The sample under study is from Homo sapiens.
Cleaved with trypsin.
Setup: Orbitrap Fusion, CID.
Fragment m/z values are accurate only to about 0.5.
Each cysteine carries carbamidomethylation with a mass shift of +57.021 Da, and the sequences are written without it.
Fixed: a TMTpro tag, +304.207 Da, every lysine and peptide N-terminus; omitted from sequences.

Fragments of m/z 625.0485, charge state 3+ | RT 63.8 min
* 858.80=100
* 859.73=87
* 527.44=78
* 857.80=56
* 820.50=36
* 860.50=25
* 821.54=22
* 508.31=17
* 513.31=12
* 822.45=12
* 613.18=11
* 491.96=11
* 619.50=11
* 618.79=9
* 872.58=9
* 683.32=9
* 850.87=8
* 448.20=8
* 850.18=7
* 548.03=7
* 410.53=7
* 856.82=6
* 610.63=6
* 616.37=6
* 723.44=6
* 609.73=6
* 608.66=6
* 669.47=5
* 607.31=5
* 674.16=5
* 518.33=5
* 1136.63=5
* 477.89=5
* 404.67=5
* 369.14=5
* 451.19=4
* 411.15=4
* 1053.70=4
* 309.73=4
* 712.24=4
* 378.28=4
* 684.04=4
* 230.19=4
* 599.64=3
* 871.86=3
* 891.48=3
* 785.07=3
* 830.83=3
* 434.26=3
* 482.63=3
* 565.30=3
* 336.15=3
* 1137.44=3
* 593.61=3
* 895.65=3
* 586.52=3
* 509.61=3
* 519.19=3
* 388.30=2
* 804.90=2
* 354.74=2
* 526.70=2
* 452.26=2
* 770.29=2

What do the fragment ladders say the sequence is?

Precursor (3+) at m/z 625.0485: neutral mass 1872.124 Da.

Reading from the C-terminal end, the y series starts at water plus a proton (19.018):
y1 451.19: +432.17 = K(+304.21)
y2 508.31: +57.12 = G
y4 723.44: +215.13 = a gap that fits N + T, or Q + S (order open)
y5 820.50: +97.06 = P
y6 891.48: +70.98 = A
y 1136.63: +245.15 = a gap that fits M + N (order open)
Gap between the last y ion and the whole peptide (MH+): 736.50 = K(+304.21) with the terminal +304.21

b-ion series, N-terminus onward, starting at 1.007 (a proton):
b 895.65: +894.64 = an open gap
b 1053.70: +158.05 = a gap that fits A + S, or G + T (order open)

Across the two ladders, b 895.65 to the complement of y 1136.63: 158.14 = a gap that fits A + S, or G + T (order open)
Across the two ladders, b 895.65 to the complement of y 891.48: 87.01 = S

Combined: K<158.14>SAP<215.13>GK. These steps give only the mass of each gap.

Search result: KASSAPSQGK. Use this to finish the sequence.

The gap of 158.14 is AS, calculated 158.069.
The gap of 215.13 is SQ, calculated 215.091.
Its calculated mass is 1872.125 Da, and the precursor gives 1872.124.

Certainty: 99%
Peak labels:
- 527.44: b5++
- 820.50: y5+
- 821.54: y5+ 13C
- 508.31: y2+
- 491.96: b4++
- 683.32: b8++
- 448.20: b3++
- 723.44: y4+
- 1136.63: y9+
- 451.19: y1+
- 1053.70: b5+
- 891.48: y6+
- 434.26: y1-NH3+
- 1137.44: y9+ 13C
- 895.65: b3+